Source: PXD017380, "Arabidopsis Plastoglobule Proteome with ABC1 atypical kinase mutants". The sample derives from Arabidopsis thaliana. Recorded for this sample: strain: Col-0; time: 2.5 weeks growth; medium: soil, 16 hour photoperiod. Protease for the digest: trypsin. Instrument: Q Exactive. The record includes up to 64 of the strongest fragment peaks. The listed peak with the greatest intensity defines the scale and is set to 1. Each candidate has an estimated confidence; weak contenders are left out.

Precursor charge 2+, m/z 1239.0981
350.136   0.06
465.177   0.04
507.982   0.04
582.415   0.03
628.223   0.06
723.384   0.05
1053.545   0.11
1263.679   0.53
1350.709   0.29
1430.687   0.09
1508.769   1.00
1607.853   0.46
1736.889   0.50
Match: YDSFDIEVGTSPLGSSVNFSSLR
Confidence: 90%
Modified residues: none
Formula: C109H165N27O39
Precursor mass error: +2.4 ppm
Share of listed intensity explained: 94%
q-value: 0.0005
Fragment matches: 723.384: y6 | 1053.545: y10 | 1263.679: y12 | 1350.709: y13 | 1508.769: y15 | 1607.853: y16 | 1736.889: y17 | 628.223: b5 | 350.136: int(DSF)